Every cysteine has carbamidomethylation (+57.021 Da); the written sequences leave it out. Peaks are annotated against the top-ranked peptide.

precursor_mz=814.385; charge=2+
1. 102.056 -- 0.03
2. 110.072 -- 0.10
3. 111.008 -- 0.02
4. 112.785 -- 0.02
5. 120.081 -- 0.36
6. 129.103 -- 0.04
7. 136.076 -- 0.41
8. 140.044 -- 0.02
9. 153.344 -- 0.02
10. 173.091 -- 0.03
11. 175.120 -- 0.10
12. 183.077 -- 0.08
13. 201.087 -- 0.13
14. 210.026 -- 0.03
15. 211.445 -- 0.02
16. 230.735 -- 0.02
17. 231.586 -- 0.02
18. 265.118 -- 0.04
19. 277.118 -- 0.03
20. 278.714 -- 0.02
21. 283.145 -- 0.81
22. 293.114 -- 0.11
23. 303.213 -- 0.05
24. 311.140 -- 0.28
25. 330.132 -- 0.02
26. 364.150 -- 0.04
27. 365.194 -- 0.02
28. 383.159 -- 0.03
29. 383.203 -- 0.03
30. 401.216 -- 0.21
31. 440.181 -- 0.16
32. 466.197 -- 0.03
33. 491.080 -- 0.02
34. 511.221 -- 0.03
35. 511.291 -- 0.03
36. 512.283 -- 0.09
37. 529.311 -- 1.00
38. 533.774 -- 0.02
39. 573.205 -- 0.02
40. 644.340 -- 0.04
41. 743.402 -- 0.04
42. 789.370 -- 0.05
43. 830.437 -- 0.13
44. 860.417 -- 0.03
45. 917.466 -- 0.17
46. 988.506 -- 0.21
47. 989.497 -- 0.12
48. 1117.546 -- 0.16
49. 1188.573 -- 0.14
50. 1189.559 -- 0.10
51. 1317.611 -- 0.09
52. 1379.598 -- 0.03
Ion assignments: 303.213 [y_2], 529.311 [y_4], 644.340 [y_5], 743.402 [y_6], 830.437 [y_7], 917.466 [y_8], 988.506 [y_9], 1117.546 [y_10], 1188.573 [y_11], 1317.611 [y_12], 311.140 [b_2], 440.181 [b_3], 511.221 [b_4], 129.103 [y_1-H2O], 511.291 [y_4-H2O], 512.283 [y_4-NH3], 283.145 [a_2], 173.091 [int. EA-CO], 183.077 [int. EA-H2O], 201.087 [int. EA], 265.118 [int. YE-CO], 293.114 [int. YE], 330.132 [int. EAE], 364.150 [int. YEA], 365.194 [int. PER-H2O], 383.203 [int. PER], 102.056 [immonium E], 120.081 [immonium F], 136.076 [immonium Y]
Call: FYEAEASSVDPERK
P(correct): 0.99
Theoretical neutral mass: 1626.7526 Da
Bond coverage: 10 of 13
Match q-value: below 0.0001
From protein: NADH:ubiquinone reductase (non-electrogenic) (nde-2, Q7S2Y9)
Location: 183-196
Observed mass: 1626.755 Da
Order taken from the database: F1-Y2, P11-E12, R13-K14

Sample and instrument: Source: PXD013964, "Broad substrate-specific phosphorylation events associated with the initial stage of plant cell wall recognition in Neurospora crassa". organism=Neurospora crassa. Conditions of this sample: strain: FGSC 2489; genotype: wild type; medium: Vogel's salts, pre-grown on 2% sucrose; treatment: D-xylose; dose: 2 mM; time: 2 minute. Digestion enzyme: trypsin. MS instrument: Q Exactive.